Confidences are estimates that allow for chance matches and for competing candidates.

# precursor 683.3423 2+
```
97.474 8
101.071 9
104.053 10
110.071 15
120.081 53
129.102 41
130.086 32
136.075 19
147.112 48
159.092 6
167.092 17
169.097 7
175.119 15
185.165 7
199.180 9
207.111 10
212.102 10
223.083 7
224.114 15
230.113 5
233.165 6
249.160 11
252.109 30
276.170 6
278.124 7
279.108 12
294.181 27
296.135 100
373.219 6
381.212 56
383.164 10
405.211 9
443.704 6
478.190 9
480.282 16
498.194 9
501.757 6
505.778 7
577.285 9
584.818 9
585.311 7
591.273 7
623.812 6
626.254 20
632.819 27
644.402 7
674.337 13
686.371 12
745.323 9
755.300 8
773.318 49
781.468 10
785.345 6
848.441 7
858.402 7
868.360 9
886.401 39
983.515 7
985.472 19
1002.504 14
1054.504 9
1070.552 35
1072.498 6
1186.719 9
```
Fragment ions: 147.112 (y1 +K); 294.181 (y2 +F); 381.212 (y3 +S); 480.282 (y4 +V); 983.515 (y8); 1070.552 (y9 +S); 632.819 (y10^2+ +H(+57.02)); 296.135 (b2 +TH(+57.02)); 383.164 (b3 +S); 498.194 (b4 +D); 626.254 (b5 +Q); 773.318 (b6 +F); 886.401 (b7 +L); 443.704 (b7^2+); 985.472 (b8 +V); 1072.498 (b9 +S); 129.102 (y1-18); 130.086 (y1-17); 276.170 (y2-18); 623.812 (y10-18^2+); 278.124 (b2-18); 755.300 (b6-18); 1054.504 (b9-18); 745.323 (a6); 858.402 (a7); 674.337 (prec-18^2+); 478.190 (int. SDQF); 101.071 (imm(Q)); 110.071 (imm(H)); 120.081 (imm(F))
Leading candidate: TH(+57.02)SDQFLVSFK
P(correct): 0.90
Mods: carbamidomethylation on H2
Formula: C62H92N16O19
Monoisotopic mass: 1364.6725 Da
Explained intensity: 67%
Cleavages seen: 10 of 10
Protein's organism: Mus musculus
Observed mass: 1364.670 Da

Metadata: The sample under study is from Mus musculus. Recorded for this sample: genotype: wild type. The proteins were cleaved with trypsin. Tandem mass spectra were obtained on Q Exactive Plus by means of HCD fragmentation.